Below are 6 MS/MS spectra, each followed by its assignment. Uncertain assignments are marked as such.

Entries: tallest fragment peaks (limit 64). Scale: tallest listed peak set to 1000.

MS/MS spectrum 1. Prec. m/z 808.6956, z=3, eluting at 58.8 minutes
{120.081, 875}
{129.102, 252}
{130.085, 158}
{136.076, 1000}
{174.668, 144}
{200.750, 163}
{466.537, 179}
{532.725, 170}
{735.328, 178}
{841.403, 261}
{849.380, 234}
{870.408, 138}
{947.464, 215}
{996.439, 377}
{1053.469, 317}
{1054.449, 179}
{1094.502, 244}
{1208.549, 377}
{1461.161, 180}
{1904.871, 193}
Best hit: KPGADLSDYFNYGFNE(+57.02)DTWK, 0.20 / KPGADLSDYFNYGFNED(+57.02)TWK, 0.15
Localization is not certain.
Fragment assignments for the leading candidate: 735.328: y5; 849.380: y6; 996.439: y7; 1053.469: y8; 947.464: b9; 1094.502: b10; 1208.549: b11; 129.102: y1-H2O; 130.085: y1-NH3; 120.081: immonium F; 136.076: immonium Y

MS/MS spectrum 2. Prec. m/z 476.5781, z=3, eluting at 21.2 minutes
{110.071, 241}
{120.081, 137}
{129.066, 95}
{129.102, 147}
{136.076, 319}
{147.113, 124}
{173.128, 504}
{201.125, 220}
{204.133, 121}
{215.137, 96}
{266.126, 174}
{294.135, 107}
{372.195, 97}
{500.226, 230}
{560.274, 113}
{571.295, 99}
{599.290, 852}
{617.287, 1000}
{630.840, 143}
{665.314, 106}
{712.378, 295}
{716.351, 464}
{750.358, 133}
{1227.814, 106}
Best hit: HQSFVLVGET(-18.01)GSGK, 0.40 / HQSFVLVGETGS(-18.01)GK, 0.30 / HQSFVLVGE(-18.01)TGSGK, 0.20
Localization is not certain.
Fragment assignments for the leading candidate: 147.113: y1; 204.133: y2; 560.274: y6; 617.287: y7; 716.351: y8; 266.126: b2; 500.226: b4; 599.290: b5; 712.378: b6; 129.102: y1-H2O; 571.295: a5; 110.071: immonium H; 120.081: immonium F

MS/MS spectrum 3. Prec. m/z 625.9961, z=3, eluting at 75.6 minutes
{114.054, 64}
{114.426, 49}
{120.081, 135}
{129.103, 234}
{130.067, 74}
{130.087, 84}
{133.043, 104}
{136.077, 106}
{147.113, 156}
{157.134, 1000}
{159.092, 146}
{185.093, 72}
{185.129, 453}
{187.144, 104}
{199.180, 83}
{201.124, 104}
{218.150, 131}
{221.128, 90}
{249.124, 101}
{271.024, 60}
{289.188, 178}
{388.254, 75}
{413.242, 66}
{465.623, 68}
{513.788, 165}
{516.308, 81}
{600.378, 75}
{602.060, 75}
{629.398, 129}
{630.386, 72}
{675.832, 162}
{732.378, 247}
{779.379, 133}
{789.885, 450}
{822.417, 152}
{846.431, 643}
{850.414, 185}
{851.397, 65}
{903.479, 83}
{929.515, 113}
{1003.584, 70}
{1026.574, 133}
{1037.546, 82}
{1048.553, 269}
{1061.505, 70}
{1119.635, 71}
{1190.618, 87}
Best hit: no reliable match

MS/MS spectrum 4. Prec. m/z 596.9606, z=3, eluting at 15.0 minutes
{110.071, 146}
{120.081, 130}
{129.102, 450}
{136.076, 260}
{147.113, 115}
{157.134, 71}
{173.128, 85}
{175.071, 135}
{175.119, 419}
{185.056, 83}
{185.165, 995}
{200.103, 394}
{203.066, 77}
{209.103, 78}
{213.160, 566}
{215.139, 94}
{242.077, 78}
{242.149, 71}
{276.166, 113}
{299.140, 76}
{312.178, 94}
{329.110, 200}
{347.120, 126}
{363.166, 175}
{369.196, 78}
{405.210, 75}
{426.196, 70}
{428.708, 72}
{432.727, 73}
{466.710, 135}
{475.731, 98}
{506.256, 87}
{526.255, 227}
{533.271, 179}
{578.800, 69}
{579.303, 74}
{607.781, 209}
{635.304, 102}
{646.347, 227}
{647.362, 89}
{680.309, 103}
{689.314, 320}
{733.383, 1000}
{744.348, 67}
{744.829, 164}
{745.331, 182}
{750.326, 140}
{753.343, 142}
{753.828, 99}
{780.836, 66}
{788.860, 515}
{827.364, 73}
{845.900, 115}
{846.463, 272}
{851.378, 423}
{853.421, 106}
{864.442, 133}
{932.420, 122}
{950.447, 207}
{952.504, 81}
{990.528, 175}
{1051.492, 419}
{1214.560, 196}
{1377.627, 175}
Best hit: VLAQYYTVTDEH(+57.02)HR, 0.50 / VLAQYYTVTDEHH(+57.02)R, 0.20
Localization is not certain.
Fragment assignments for the leading candidate: 175.119: y1; 312.178: y2; 506.256: y3; 635.304: y4; 750.326: y5; 851.378: y6; 426.196: y6^2; 950.447: y7; 475.731: y7^2; 1051.492: y8; 526.255: y8^2; 1214.560: y9; 607.781: y9^2; 1377.627: y10; 689.314: y10^2; 753.343: y11^2; 788.860: y12^2; 213.160: b2; 680.309: y10-H2O^2; 744.348: y11-H2O^2; 744.829: y11-NH3^2; 185.165: a2; 200.103: internal AQ; 363.166: internal AQY; 110.071: immonium H; 136.076: immonium Y; 745.331: y11-NH3^2 isotope

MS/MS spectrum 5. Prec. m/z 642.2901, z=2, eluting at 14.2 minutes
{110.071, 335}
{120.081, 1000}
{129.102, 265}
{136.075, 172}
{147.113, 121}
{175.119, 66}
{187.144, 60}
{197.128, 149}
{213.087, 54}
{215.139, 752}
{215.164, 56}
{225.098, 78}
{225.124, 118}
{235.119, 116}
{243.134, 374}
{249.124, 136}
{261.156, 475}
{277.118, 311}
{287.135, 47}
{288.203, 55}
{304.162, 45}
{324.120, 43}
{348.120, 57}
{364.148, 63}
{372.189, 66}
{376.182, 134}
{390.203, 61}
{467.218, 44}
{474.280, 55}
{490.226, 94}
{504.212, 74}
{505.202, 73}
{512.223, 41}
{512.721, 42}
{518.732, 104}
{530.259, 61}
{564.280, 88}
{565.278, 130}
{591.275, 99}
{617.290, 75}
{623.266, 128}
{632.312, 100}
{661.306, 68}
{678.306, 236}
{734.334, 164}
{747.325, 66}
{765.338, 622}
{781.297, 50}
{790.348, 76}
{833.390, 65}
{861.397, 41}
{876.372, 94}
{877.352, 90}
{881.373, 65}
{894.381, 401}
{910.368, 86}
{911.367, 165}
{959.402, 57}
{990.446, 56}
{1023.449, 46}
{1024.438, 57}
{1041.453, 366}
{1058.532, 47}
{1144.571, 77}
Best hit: ELFESSTNN(+0.98)NK, 0.95
Matched intensity: 65%
Fragment assignments: 147.113: y1; 261.156: y2; 376.182: y3; 490.226: y4; 591.275: y5; 678.306: y6; 765.338: y7; 894.381: y8; 1041.453: y9; 243.134: b2; 390.203: b3; 129.102: y1-H2O; 287.135: y5-H2O^2; 747.325: y7-H2O; 876.372: y8-H2O; 877.352: y8-NH3; 512.223: y9-H2O^2; 225.124: b2-H2O; 372.189: b3-H2O; 215.139: a2; 249.124: internal FE-CO; 277.118: internal FE; 364.148: internal FES; 120.081: immonium F; 512.721: y9-H2O^2 isotope

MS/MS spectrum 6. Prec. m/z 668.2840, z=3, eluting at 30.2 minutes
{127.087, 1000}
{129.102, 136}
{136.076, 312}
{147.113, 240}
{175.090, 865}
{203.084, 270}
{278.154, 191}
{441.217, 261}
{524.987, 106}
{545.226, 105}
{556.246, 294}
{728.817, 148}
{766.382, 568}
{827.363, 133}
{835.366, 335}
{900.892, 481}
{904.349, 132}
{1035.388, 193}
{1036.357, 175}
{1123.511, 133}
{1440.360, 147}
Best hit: AMMSQSGHEYDPIN(+0.98)YMK, 0.90
Matched intensity: 63%
Fragment assignments: 147.113: y1; 278.154: y2; 441.217: y3; 556.246: y4; 766.382: y6; 835.366: y14^2; 900.892: y15^2; 203.084: b2; 129.102: y1-H2O; 175.090: a2; 136.076: immonium Y

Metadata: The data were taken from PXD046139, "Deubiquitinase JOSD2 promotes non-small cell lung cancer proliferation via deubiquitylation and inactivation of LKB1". The biological source of the sample is Homo sapiens. Sample details: material: cell lysate affinity pull-down. Digestion: trypsin. Spectra were recorded on Q Exactive Plus using HCD fragmentation.